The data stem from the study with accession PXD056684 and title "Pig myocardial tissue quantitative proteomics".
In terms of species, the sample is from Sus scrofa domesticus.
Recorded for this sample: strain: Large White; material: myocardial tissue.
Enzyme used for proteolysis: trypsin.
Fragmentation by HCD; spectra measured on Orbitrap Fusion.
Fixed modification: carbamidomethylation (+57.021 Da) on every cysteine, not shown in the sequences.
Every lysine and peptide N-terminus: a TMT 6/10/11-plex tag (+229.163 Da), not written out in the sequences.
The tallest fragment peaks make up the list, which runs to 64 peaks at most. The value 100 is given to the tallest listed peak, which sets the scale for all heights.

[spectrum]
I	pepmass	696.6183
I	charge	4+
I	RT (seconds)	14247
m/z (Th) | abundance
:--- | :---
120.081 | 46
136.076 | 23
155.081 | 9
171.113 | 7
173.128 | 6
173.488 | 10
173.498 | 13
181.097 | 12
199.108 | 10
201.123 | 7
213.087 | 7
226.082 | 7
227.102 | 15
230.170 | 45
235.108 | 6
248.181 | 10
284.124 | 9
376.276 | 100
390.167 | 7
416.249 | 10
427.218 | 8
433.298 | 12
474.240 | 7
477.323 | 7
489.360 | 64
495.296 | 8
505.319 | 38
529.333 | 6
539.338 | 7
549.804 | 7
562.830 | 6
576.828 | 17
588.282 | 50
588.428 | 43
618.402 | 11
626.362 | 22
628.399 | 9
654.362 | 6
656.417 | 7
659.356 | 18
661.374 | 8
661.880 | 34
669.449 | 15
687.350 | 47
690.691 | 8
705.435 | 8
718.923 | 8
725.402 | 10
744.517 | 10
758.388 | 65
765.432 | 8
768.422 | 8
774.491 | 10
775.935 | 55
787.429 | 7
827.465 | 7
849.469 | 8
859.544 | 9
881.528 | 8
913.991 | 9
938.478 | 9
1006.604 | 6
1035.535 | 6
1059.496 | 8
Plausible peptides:
1) DENVAPTVEFGPEYFDGVVIK, 0.99
Mods: only the fixed ones; Formula: C123[13C]8H197N25[15N]2O39; Measured neutral mass: 2782.444 Da; Stretches of unproven order: D1-E2, P6-Y14, G17-V18
Fragment assignments: y(1) at 376.276, b(5) at 758.388, y(2) at 489.360, b(3) at 588.282, b(4) at 687.350, imm F at 120.081, cleaved tag at 230.170, y(3) at 588.428, imm Y at 136.076, a(4) at 659.356, y(8)-NH3²⁺ at 576.828, internal PE at 227.102, internal PT-H2O at 181.097, internal PT at 199.108, y(5) at 744.517, b(7)-H2O at 938.478, y(6) at 859.544, internal GPE at 284.124, internal GP at 155.081, internal PTVE at 427.218, y(7)-NH3²⁺ at 495.296, internal PEY at 390.167, b(2) at 474.240, internal TV at 201.123, internal VA at 171.113, y(18)⁴⁺ at 549.804, internal TV-CO at 173.128, y(7) at 1006.604